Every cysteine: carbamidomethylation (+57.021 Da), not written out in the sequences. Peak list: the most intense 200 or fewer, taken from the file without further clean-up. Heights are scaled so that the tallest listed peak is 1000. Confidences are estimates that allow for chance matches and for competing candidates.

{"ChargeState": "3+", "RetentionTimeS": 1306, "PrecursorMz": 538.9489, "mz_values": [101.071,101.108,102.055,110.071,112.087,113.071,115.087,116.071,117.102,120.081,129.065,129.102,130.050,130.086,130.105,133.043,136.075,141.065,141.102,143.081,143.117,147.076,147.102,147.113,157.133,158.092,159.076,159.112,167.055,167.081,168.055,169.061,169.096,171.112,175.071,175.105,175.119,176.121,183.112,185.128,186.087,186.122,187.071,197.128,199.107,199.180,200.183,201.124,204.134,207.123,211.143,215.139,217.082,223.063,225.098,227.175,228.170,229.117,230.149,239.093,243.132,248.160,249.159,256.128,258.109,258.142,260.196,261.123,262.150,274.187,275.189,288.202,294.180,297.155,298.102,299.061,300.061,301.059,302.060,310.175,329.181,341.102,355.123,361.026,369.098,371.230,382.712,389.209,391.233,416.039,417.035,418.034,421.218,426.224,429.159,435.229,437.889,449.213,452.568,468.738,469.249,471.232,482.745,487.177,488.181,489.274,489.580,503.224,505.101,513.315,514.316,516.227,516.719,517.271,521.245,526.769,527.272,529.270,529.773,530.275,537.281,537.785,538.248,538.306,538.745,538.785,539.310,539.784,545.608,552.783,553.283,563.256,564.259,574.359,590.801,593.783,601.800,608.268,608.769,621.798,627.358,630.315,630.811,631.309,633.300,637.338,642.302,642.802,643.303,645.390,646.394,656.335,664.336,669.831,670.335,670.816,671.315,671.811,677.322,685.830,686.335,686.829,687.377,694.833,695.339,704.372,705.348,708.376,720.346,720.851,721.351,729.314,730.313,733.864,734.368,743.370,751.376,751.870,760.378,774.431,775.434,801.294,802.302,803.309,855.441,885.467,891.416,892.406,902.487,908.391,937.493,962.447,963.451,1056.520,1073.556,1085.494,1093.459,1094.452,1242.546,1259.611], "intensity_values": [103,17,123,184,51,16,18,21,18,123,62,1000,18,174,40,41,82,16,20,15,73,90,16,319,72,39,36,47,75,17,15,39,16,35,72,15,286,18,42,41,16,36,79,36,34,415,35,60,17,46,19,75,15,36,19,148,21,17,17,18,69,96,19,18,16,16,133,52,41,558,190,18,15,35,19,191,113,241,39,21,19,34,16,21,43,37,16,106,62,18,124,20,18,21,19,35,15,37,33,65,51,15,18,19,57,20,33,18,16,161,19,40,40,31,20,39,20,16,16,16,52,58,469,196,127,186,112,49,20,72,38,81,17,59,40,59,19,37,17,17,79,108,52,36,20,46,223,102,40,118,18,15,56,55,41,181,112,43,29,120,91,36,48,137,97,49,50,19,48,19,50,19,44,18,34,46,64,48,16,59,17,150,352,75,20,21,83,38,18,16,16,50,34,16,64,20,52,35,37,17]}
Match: ILEGEGNQEAGKELK
Probability correct: 99%
Mods: none; Chemical formula: C68H115N19O26; Calculated mass: 1613.8261 Da; Intensity explained: 29%; Bonds covered: 11 of 14; Protein match: Glutamine-rich protein 2 (QRICH2, Q9H0J4); Protein's organism: Homo sapiens; Precursor neutral mass: 1613.825 Da
Fragment assignments: 147.113 [y1] | 260.196 [y2] | 574.359 [y5] | 645.390 [y6] | 774.431 [y7] | 902.487 [y8] | 1073.556 [y10] | 537.281 [y10^2] | 601.800 [y11^2] | 1259.611 [y12] | 630.315 [y12^2] | 694.833 [y13^2] | 751.376 [y14^2] | 227.175 [b2] | 129.102 [y1-H2O] | 130.086 [y1-NH3] | 371.230 [y3-H2O] | 885.467 [y8-NH3] | 1056.520 [y10-NH3] | 621.798 [y12-NH3^2] | 685.830 [y13-H2O^2] | 199.180 [a2] | 258.109 [int(EAG)] | 101.071 [imm. Q] | 101.108 [imm. K] | 102.055 [imm. E] | 130.105 [y1-H2O isotope] | 200.183 [a2 isotope] | 537.785 [y10^2 isotope] | 630.811 [y12^2 isotope] | 631.309 [y12^2 2nd isotope] | 646.394 [y6 isotope] | 686.335 [y13-H2O^2 isotope] | 695.339 [y13^2 isotope] | 775.434 [y7 isotope]

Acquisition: organism=Homo sapiens. Conditions of this sample: material: ejaculated spermatozoa. Protein digestion was performed with trypsin. The fragmentation method was HCD.